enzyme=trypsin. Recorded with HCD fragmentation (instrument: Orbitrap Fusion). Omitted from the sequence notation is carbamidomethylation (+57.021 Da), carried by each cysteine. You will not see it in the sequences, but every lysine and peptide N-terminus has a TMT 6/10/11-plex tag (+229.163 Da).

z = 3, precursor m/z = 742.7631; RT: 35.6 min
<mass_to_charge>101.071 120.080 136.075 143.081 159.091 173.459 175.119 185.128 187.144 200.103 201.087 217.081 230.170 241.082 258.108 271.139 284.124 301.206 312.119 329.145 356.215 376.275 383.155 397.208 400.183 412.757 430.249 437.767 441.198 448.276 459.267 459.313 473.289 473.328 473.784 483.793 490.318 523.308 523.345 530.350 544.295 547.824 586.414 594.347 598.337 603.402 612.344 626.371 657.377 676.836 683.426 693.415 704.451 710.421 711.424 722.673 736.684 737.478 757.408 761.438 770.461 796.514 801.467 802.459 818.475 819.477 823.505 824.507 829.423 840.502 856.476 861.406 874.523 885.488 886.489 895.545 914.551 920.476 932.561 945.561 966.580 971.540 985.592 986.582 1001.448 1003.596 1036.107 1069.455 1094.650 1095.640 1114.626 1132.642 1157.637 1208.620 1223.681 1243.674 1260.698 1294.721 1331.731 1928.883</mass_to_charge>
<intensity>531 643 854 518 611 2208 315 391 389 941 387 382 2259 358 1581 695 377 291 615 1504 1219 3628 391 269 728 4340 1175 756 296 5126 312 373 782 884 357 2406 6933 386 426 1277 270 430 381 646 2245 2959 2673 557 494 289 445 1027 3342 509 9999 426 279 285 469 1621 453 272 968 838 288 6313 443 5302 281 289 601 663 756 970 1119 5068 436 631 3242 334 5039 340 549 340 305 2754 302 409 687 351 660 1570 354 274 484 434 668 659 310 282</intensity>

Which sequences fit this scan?
AEPALLAAQEALDTLNK, confident, 99%

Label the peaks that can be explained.
b5 (711.424); y2 (490.318); y5 (819.477); b6 (824.507); b7 (895.545); b8 (966.580); y1 (376.275); y4 (704.451); y6 (932.561); y3 (603.402); y7 (1003.596); cleaved tag (230.170); b4 (598.337); int. QE (258.108); y8 (1132.642); int. AQE (329.145); b2 (430.249); b5-18 (693.415); y5-18 (801.467); int. AQ (200.103); y2-17 (473.289); int. AAQE (400.183); int. AAQ (271.139); y9 (1260.698); y8-18 (1114.626); b11 (1294.721); y7-18 (985.592); imm. Q (101.071); int. AA (143.081); b10 (1223.681); a5 (683.426); y6-18 (914.551); y9-17 (1243.674); int. AL (185.128); int. EA (201.087); int. DT (217.081); y10 (1331.731); b1 (301.206); a6 (796.514)

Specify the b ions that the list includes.
b1, b2, b4, b5, b6, b7, b8, b10 and b11.